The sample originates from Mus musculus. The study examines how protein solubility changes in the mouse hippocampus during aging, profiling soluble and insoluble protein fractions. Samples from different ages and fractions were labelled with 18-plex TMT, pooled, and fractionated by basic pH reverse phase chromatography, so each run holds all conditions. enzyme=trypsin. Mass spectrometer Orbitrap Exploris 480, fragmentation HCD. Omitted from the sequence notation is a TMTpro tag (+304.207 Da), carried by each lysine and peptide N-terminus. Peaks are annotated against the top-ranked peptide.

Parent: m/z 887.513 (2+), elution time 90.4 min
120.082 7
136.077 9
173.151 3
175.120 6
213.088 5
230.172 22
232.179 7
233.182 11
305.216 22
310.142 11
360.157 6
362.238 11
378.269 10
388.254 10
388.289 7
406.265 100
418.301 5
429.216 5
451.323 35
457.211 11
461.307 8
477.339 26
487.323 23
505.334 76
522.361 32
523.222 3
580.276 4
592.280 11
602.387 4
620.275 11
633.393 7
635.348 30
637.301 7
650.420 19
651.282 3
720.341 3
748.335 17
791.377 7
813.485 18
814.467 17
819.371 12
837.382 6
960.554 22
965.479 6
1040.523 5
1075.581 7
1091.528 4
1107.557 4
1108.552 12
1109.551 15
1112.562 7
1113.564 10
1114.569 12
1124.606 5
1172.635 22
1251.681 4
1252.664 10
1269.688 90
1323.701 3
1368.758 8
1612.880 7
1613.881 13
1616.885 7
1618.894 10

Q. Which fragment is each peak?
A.
451.323: y1
522.361: y2
650.420: y3
813.485: y4
960.554: y5
1075.581: y6
1172.635: y7
1269.688: y8
635.348: y8^2+
1368.758: y9
406.265: b1
505.334: b2
602.387: b3
814.467: b5
1124.606: b7
1252.664: b8
1323.701: b9
633.393: y3-17
1251.681: y8-18
487.323: b2-18
378.269: a1
477.339: a2
213.088: internal PD
310.142: internal PPD
360.157: internal PDF
457.211: internal PPDF
523.222: internal PDFY
620.275: internal PPDFY
651.282: internal PDFYQ
748.335: internal PPDFYQ
120.082: immonium F
136.077: immonium Y
305.216: cleaved tag

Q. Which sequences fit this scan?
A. {"TVPPDFYQAK": "99%"}

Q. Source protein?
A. Metabotropic glutamate receptor 3 (Grm3, Q9QYS2), residues 190 to 199.

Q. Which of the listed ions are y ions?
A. y1, y2, y3, y4, y5, y6, y7, y8 and y9.